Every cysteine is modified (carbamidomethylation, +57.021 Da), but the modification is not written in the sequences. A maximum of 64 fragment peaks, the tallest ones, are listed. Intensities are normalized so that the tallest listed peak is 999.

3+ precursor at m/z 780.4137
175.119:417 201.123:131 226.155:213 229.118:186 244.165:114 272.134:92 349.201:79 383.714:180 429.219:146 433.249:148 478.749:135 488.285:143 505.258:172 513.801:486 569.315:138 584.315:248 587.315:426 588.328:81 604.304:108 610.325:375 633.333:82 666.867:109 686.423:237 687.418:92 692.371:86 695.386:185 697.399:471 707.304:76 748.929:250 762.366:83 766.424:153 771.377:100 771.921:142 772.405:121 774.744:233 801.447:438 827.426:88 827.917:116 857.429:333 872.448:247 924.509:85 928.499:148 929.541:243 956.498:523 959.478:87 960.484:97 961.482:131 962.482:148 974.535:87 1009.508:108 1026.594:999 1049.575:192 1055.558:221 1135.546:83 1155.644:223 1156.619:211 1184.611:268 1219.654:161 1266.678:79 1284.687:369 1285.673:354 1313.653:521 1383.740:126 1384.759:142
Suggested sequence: RDQALICVVEEPKDVVAIER, 90%
Modified residues: only the fixed ones
Elemental formula: C100H171N29O33S
From protein: Recombination protein RecR (recR, Q0RT19)
Position in protein: 76-95
Measured neutral mass: 2338.219 Da
Ion assignments: y1 = 175.119; internal VE-CO = 201.123; internal PK = 226.155; internal VE = 229.118; b2 = 272.134; b6^2 = 349.201; b7^2 = 429.219; b8^2 = 478.749; y4 = 488.285; y9^2 = 513.801; y10-H2O^2 = 569.315; b5 = 584.315; y6 = 686.423; y12^2 = 692.371; b6 = 697.399; parent-NH3^3 = 774.744; y7 = 801.447; b14^2 = 827.426; b7 = 857.429; a8 = 928.499; y8 = 929.541; b8 = 956.498; y9 = 1026.594; b9 = 1055.558; y10 = 1155.644; a10 = 1156.619; b10 = 1184.611; y11-H2O = 1266.678; y11 = 1284.687; b11 = 1313.653; y12 = 1383.740

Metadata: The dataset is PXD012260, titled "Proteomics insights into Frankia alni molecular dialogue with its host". The sample derives from Frankia alni ACN14a. The sample: strain: ACN14a. The protease here was trypsin. Instrument: Q Exactive.